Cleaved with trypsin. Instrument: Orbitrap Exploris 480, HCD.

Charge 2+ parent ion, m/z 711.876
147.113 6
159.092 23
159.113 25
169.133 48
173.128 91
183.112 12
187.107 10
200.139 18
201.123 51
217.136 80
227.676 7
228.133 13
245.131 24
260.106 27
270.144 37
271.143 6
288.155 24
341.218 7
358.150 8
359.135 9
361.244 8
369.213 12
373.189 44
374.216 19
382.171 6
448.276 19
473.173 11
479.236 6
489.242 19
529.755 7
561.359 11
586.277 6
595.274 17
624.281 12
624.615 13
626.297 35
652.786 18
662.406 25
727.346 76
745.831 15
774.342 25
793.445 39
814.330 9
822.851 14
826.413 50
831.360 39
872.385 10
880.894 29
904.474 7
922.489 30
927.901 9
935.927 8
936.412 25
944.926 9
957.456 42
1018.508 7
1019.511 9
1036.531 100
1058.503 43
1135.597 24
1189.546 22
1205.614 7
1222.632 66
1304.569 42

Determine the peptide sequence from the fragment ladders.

The 2+ precursor ion, m/z 711.876, has neutral mass 1421.737 Da.

y series, reading in from the C-terminus, initial value water plus a proton (19.018):
y1 147.113: +128.095 = K
y3 361.244: +214.131 = maybe L/I + T; order not shown
y4 448.276: +87.032 = S
y5 561.359: +113.083 = L/I
y6 662.406: +101.047 = T
y7 793.445: +131.039 = M
y8 922.489: +129.044 = E
y9 1036.531: +114.042 = N
y10 1135.597: +99.066 = V
y11 1222.632: +87.035 = S
Remaining mass between the last y ion and MH+: 200.11 = maybe L/I + S, or T + V; order not shown

b series (read from the N-terminus; start 1.007, a proton):
b2 201.123: +200.116 = maybe L/I + S, or T + V; order not shown
b3 288.155: +87.032 = S

Combined: [gap 200.116]SVNEMTLS[gap 214.131]K. These steps give only the mass of each gap. Mass does not tell L from I, so L stands for either.

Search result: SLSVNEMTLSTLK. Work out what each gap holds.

SL accounts for the 200.116 gap (calc. 200.116).
TL accounts for the 214.131 gap (calc. 214.132).
The peptide's calculated mass is 1421.744 Da.

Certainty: confident
Peaks accounted for: 147.113 (y1), 159.113 (internal SV-CO), 173.128 (a2), 183.112 (b2-H2O), 187.107 (internal SV), 201.123 (b2), 270.144 (b3-H2O), 288.155 (b3), 361.244 (y3), 369.213 (b4-H2O), 448.276 (y4), 561.359 (y5), 662.406 (y6), 793.445 (y7), 904.474 (y8-H2O), 922.489 (y8), 1019.511 (y9-NH3), 1036.531 (y9), 1135.597 (y10), 1205.614 (y11-NH3), 1222.632 (y11)
Probable second peptide in the scan: IMQVNGWDMTMVTHDQAR [z=3] - 245.131 (b2), 373.189 (b3), 374.216 (y3), 489.242 (y4), 626.297 (y5), 727.346 (y6), 826.413 (y7), 957.456 (y8), 1058.503 (y9), 1189.546 (y10), 1304.569 (y11)